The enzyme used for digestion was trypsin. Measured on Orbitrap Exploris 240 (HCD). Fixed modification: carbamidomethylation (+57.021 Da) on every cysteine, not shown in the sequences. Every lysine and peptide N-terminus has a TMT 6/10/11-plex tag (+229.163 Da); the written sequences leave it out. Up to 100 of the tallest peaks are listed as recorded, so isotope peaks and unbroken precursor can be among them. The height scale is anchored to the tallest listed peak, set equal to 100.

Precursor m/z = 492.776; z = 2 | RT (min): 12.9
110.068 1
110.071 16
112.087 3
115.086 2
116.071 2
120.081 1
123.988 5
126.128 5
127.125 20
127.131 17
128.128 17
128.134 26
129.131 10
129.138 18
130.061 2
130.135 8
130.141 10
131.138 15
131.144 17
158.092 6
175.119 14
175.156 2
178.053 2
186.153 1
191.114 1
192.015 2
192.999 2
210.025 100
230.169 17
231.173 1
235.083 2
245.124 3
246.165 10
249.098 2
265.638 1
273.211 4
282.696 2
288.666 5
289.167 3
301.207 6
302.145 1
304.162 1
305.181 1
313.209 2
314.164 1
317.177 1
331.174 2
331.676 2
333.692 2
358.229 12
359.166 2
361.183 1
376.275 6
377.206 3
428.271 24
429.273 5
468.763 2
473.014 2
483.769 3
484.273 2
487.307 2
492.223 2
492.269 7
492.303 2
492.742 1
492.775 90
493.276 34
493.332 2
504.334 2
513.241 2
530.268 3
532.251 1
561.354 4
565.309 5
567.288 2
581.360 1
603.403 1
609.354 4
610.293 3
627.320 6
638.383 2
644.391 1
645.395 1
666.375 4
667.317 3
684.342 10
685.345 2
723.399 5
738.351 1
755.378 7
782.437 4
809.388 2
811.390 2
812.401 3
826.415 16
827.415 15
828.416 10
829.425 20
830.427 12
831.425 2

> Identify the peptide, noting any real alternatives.
AGPPGGGSR (high, 99%)

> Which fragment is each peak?
112.087 R-NH3 immonium
126.128 reporter ion
127.125 reporter ion
127.131 reporter ion
128.128 reporter ion
128.134 reporter ion
129.131 reporter ion
129.138 reporter ion
130.135 reporter ion
130.141 reporter ion
131.138 reporter ion
131.144 reporter ion
158.092 y1-NH3
175.119 y1
230.169 whole tag
231.173 whole tag 13C
245.124 y2-NH3
265.638 y6^2+
273.211 a1
301.207 b1
302.145 y3-NH3
314.164 y7^2+
358.229 b2
359.166 y4-NH3
483.769 precursor-H2O^2+
484.273 precursor-H2O^2+ 13C
492.775 precursor^2+
493.276 precursor^2+ 13C
513.241 y6-NH3
530.268 y6
581.360 a5
609.354 b5
610.293 y7-NH3
627.320 y7
638.383 a6
666.375 b6
667.317 y8-NH3
684.342 y8
685.345 y8 13C
723.399 b7